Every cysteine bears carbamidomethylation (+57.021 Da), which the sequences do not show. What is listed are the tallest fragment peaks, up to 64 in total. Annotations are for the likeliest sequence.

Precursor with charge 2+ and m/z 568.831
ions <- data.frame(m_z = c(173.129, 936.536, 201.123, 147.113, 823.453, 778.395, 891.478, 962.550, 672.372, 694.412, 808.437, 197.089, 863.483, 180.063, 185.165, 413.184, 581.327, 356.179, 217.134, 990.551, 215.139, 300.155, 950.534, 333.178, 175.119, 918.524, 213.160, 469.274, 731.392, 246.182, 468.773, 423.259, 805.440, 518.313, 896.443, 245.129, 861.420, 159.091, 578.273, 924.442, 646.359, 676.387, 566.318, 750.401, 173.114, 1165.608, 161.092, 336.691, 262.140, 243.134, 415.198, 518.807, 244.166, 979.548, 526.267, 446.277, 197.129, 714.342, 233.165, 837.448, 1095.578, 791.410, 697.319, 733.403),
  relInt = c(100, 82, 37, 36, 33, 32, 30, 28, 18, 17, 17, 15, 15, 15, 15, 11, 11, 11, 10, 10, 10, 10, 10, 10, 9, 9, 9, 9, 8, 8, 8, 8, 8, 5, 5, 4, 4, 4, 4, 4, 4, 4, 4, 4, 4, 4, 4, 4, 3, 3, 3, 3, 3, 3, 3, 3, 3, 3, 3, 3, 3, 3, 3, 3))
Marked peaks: 147.113 y1 | 246.182 y2 | 581.327 y5 | 694.412 y6 | 823.453 y7 | 936.536 y8 | 468.773 y8²⁺ | 518.313 y9²⁺ | 201.123 b2 | 778.395 b7 | 891.478 b8 | 990.551 b9 | 805.440 y7-H2O | 918.524 y8-H2O | 173.129 a2 | 750.401 a7 | 863.483 a8 | 962.550 a9 | 185.165 internal VL-CO | 213.160 internal VL | 215.139 internal LE-CO | 243.134 internal LE | 469.274 y8²⁺ isotope
Possible identities:
* TVLEIAELVK + a sodium ion in place of a proton (+21.982 Da) (site open) - 0.90

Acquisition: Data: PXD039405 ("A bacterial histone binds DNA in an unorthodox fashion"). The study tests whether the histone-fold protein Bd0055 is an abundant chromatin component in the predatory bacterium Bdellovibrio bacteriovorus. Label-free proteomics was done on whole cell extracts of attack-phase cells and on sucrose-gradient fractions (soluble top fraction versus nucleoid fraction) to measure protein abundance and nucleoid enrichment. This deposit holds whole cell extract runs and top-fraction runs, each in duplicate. Recorded for this sample: organism: Bdellovibrio bacteriovorus; material: cells; extract: whole cell extract; method: Q Exactive, HCD, 120 min gradient. For digestion, trypsin was used. The peptide ions were fragmented by HCD.